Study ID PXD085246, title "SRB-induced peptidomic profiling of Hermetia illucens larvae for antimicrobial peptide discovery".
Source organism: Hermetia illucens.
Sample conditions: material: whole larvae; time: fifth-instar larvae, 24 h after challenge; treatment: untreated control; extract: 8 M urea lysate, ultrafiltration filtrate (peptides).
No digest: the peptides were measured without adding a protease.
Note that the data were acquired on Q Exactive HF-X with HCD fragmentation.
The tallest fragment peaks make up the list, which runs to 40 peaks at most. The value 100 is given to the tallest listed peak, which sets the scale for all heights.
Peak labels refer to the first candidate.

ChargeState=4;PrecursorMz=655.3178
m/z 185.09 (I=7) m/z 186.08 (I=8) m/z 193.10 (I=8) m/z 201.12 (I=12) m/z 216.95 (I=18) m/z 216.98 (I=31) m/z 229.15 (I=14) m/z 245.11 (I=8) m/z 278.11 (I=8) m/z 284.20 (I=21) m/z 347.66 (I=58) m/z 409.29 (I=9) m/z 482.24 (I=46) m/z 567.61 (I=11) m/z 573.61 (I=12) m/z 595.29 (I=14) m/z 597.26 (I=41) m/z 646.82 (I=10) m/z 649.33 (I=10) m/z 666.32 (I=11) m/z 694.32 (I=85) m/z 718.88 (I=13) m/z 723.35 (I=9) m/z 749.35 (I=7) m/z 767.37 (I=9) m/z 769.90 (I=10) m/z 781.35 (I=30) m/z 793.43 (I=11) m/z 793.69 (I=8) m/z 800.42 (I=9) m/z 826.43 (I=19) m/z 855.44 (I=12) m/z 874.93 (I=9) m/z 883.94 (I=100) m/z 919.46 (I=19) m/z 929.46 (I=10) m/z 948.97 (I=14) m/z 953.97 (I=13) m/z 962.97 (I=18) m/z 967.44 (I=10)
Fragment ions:
- 482.24: y(4)
- 597.26: y(5)
- 694.32: y(6)
- 347.66: y(6)^2
- 781.35: y(7)
- 595.29: b(5)
- 666.32: b(6)
- 767.37: b(7)
- 967.44: b(9)
- 718.88: b(13)^2
- 826.43: b(15)^2
- 883.94: b(16)^2
- 919.46: b(17)^2
- 962.97: b(18)^2
- 749.35: b(7)-H2O
- 874.93: b(16)-H2O^2
- 953.97: b(18)-H2O^2
- 185.09: internal SP
- 201.12: internal SL
Best candidate: [Gln->pyro-Glu]-QRTPEATAEIRSLTNDASPDGSYR
Reliability: 90%
Modifications: cyclisation to pyroglutamate on the N-terminus | Precursor error: +2.0 ppm | Cleavages seen: 11 of 23 | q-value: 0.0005 | Protein: Pupal cuticle protein Edg-78E (HERILL_LOCUS13159, A0A7R8Z2C7) | Taxon: Hermetia illucens | Measured neutral mass: 2617.242 Da